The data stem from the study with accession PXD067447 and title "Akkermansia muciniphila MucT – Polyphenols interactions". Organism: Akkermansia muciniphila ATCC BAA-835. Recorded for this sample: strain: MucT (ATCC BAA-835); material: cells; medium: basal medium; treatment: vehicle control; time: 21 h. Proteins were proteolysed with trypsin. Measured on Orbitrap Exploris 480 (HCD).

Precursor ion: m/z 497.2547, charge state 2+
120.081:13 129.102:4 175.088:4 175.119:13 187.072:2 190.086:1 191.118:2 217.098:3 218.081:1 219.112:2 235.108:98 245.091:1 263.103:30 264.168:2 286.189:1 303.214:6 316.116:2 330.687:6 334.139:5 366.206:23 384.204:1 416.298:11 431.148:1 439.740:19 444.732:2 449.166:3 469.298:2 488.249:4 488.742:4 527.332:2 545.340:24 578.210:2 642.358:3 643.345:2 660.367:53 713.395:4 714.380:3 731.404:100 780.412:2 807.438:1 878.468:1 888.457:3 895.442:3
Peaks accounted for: immonium F (120.081), y1 (175.119), internal-AD (187.072), internal-FA-CO (191.118), internal-FA (219.112), a2 (235.108), b2-H2O (245.091), b2 (263.103), y4-H2O^2+ (264.168), y2-NH3 (286.189), y2 (303.214), internal-ADE (316.116), y5^2+ (330.687), b3 (334.139), y6^2+ (366.206), y3 (416.298), y7^2+ (439.740), b4 (449.166), p-H2O^2+ (488.249), p-NH3^2+ (488.742), y4-H2O (527.332), y4 (545.340), b5 (578.210), y5-H2O (642.358), y5-NH3 (643.345), y5 (660.367), y6-H2O (713.395), y6-NH3 (714.380), y6 (731.404), y7 (878.468)
Top hit: DFADEIKR - confident
Modifications: none
Theoretical neutral mass: 992.4927 Da
Explained intensity: 94%
Taxon: Akkermansia muciniphila
Specificity: one end was not made by the enzyme